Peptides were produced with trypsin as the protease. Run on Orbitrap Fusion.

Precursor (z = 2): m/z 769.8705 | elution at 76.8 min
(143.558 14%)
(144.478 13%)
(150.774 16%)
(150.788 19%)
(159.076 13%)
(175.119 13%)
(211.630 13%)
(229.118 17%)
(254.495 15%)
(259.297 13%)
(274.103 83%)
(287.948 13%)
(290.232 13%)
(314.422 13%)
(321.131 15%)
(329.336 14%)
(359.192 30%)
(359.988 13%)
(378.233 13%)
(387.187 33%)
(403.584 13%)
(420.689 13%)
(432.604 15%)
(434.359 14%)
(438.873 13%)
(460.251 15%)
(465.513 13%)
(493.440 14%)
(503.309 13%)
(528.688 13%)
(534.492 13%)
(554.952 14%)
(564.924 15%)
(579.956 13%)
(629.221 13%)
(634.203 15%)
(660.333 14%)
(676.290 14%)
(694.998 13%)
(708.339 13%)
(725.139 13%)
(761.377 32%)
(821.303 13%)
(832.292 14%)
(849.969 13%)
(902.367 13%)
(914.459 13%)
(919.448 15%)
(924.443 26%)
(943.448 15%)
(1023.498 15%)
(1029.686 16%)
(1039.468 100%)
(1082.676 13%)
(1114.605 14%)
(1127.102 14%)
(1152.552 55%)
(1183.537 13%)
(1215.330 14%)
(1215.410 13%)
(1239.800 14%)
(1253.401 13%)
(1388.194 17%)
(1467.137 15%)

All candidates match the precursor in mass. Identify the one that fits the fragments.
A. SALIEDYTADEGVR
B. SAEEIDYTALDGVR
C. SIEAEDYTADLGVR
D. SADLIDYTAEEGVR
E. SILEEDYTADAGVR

Option: D; peptide: SADLIDYTAEEGVR.

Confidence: 0.99
Peak annotations:
159.076 → b(2)
175.119 → y(1)
274.103 → b(3)
359.192 → a(4)
387.187 → b(4)
460.251 → y(4)
660.333 → y(6)
761.377 → y(7)
924.443 → y(8)
1039.468 → y(9)
1152.552 → y(10)